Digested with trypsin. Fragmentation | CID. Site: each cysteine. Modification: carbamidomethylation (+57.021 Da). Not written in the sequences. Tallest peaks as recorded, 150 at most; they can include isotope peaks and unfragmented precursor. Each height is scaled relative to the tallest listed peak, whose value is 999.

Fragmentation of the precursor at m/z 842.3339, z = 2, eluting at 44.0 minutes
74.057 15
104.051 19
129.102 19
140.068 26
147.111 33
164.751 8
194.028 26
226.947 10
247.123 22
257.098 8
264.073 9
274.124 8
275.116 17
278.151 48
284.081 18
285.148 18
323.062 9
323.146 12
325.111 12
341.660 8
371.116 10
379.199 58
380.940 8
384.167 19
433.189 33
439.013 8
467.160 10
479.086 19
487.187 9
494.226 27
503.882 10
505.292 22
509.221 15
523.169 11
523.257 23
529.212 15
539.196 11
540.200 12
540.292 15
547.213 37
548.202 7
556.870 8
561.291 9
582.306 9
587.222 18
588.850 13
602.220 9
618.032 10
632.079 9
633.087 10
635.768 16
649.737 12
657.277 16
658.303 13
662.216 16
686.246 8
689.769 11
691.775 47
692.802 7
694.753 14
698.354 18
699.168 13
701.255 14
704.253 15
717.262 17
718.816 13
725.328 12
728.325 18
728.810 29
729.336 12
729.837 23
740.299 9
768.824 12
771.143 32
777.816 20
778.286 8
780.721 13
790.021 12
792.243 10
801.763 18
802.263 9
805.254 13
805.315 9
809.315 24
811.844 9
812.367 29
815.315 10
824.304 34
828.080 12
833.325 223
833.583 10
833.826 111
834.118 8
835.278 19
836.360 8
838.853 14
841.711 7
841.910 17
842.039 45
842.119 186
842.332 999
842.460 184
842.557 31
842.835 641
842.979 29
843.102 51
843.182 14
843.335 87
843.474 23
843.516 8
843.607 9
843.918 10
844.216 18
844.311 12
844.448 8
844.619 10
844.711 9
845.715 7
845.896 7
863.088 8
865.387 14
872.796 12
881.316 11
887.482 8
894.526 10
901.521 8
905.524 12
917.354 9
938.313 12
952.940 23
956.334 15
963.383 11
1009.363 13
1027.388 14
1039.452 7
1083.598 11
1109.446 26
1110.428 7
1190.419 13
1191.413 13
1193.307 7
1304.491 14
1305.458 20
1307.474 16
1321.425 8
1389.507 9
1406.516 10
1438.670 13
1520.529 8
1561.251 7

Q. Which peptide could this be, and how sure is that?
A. EGDSWEDHAYDTMK
Match probability: 0.99
Other contenders: none found

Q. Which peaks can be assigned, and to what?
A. precursor^2 (842.332); precursor^2 13C (842.835); precursor-18^2 (833.325); precursor-18^2 13C (833.826); y3 (379.199); y2 (278.151); y11^2 (691.775); y7^2 (433.189); y1 (147.111); y4 (494.226); y9 (1109.446); b11 (1305.458); y13^2 (777.816); imm M (104.051); y1-18 (129.102); b3-18 (284.081); y6 (728.325); y5 (657.277); b6 (704.253); b8 (956.334); b12-18^2 (694.753); b9 (1027.388); y7 (865.387); b10 (1190.419); b9-18 (1009.363); b10 13C (1191.413); b8-18 (938.313); y8-17 (963.383); b4-18 (371.116); b12 (1406.516); int DHAY (487.187); y12-18^2 (740.299); b6-18 (686.246)

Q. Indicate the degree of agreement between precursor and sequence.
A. Since the calculated m/z is 842.3332, the error works out to +0.8 ppm.